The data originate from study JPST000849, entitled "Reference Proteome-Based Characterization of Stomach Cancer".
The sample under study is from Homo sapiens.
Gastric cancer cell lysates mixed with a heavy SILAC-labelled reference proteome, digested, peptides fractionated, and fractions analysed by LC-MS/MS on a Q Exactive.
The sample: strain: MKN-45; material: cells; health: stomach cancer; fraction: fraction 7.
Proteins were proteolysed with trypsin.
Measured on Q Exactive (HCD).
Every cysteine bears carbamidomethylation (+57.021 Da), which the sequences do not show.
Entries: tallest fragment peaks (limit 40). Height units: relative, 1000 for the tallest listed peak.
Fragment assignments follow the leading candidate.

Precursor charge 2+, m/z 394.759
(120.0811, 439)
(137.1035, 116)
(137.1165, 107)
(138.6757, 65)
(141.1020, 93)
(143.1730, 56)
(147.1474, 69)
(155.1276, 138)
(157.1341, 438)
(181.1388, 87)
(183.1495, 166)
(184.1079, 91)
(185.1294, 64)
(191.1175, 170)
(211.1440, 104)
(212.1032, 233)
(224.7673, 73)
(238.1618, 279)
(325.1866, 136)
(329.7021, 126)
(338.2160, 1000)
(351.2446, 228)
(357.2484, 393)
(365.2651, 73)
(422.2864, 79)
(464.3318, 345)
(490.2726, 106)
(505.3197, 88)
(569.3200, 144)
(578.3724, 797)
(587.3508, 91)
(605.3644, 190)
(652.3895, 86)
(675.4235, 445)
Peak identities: 181.1388: y1 | 183.1495: a2 | 184.1079: internal PN-CO | 211.1440: b2 | 212.1032: internal PN | 238.1618: y2 | 325.1866: b3 | 329.7021: y6-NH3++ | 338.2160: y6++ | 351.2446: y3 | 464.3318: y4 | 578.3724: y5 | 675.4235: y6
First choice: LPNLLGR[+6.0201] - near certain
Mods: a heavy SILAC label on R7 | Chemical formula: C29[13C]6H63N11O9 | Matched intensity: 57% | Cleavages seen: 6 of 6 | Taxon: Homo sapiens | Order taken from the database: none